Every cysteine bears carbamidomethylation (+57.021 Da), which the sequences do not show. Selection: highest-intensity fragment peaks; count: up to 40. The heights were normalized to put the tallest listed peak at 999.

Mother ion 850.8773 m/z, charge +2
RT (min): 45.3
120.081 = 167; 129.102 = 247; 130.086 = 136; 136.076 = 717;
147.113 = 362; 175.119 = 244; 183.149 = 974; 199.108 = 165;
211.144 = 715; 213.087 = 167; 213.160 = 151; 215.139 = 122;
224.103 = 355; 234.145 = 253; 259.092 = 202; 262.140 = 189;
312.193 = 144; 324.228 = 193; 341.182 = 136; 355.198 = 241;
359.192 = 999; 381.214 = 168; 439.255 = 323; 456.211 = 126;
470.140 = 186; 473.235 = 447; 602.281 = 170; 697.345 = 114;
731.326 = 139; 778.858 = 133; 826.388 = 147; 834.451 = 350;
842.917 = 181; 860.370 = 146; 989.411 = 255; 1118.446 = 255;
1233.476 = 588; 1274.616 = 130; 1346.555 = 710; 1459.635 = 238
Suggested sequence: [Carbamyl]-TPLLDEEEEENPDK, probability 99%
Chemical formula: C70H109N17O32
Calculated monoisotopic mass: 1699.7425 Da
Bond coverage: 13 of 13
Source protein: Plasma membrane calcium-transporting ATPase 4 (ATP2B4, P23634)
Observed mass: 1699.740 Da
Order not shown by the fragments: none
Marked peaks:
147.113  y1
262.140  y2
359.192  y3
473.235  y4
602.281  y5
731.326  y6
860.370  y7
989.411  y8
1118.446  y9
1233.476  y10
1346.555  y11
1459.635  y12
778.858  y13++
355.198  b3
129.102  y1-H2O
130.086  y1-NH3
341.182  y3-H2O
456.211  y4-NH3
224.103  b2-H2O
183.149  int. PL-CO
211.144  int. PL
213.087  int. PD
259.092  int. EE
324.228  int. PLL
439.255  int. PLLD
697.345  int. PLLDEE

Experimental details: The sample was taken from Homo sapiens. The sample: clinical group: histologically normal; time: adult; material: monocytes; extract: basic reversed-phase peptide fractionation; method: basic reversed-phase fractionation, LTQ Orbitrap Elite; fraction: 10. Digestion enzyme: trypsin. Fragmentation type: HCD.